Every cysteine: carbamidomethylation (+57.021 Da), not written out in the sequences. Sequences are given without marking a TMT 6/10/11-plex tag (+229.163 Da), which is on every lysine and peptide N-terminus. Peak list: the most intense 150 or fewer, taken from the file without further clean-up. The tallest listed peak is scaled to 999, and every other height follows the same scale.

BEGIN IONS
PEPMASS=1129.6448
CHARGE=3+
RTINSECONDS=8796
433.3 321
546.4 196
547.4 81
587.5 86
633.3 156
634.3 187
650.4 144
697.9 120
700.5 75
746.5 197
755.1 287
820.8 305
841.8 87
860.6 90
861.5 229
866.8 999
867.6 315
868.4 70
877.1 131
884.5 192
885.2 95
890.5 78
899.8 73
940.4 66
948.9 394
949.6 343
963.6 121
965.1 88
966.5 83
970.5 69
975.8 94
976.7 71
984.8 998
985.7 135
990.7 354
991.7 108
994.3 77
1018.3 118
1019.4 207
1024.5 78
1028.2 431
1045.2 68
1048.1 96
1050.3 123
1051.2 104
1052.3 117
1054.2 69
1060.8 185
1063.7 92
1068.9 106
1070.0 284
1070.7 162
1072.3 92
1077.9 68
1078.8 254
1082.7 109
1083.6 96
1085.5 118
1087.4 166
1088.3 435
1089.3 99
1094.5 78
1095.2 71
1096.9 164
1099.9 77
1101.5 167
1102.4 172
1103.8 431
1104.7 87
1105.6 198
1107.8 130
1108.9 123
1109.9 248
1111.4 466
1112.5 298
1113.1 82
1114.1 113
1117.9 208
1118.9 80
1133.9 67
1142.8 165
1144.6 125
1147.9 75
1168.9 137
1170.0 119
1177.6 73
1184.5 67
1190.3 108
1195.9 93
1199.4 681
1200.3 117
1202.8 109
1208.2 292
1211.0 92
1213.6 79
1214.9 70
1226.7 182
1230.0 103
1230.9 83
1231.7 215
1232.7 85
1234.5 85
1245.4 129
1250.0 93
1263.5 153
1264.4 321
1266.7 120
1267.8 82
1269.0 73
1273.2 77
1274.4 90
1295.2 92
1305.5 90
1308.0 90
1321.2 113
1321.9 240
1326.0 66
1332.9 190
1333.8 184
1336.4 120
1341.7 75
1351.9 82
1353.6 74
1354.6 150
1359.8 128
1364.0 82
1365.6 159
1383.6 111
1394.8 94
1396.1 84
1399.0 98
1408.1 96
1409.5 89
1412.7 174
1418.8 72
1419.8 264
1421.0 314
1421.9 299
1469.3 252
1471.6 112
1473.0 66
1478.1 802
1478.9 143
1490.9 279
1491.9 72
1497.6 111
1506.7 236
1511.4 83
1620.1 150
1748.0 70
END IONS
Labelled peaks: 984.8 b14++, 1478.1 b23++, 1199.4 b18++, 1028.2 b15++, 1103.8 y8+, 948.9 b13++, 990.7 y7+, 433.3 y2+, 820.8 b11++, 755.1 b10++, 1490.9 y12+, 1419.8 y11+, 1078.8 b16++, 1506.7 b24++, 861.5 y6+, 1231.7 y9+, 546.4 y3+, 1332.9 y10+, 634.3 b8++, 1333.8 y10+ M+1, 1142.8 b17++, 1096.9 y18++, 1620.1 y13+, 1082.7 b6+, 991.7 y7+ M+1, 1195.9 b7+, 1104.7 y8+ M+1, 587.5 b1+, 1232.7 y9+ M+1, 547.4 y3+ M+1, 700.5 b2+, 1491.9 y12+ M+1, 1748.0 y14+, 1133.9 b17-H2O++, 1473.0 y12-H2O+
Peptide candidates: {"KLPLTALAQNMQEASTQLEDSLLGK": "99%"}
PTMs: only the fixed ones
Molecular formula: C140[13C]12H259N34[15N]3O46S
Calculated mass: 3385.9099 Da
Precursor error: +0.8 ppm
Backbone bonds with an ion: 18 of 24
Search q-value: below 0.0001
Protein: Rho GTPase-activating protein 17 (ARHGAP17, Q68EM7)
Measured neutral mass: 3385.913 Da
Residues the ladder does not order: P3-A6, Q9-N10, D20-L22

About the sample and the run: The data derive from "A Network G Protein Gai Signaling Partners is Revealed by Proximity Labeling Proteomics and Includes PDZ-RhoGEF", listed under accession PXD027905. In terms of species, the sample is from Homo sapiens. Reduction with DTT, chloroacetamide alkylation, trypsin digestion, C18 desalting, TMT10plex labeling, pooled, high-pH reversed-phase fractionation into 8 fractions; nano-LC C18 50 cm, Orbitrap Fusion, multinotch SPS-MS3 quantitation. Proteolysis: trypsin. Instrument = Orbitrap Fusion; fragmentation = CID. Fragment m/z values are accurate only to about 0.5.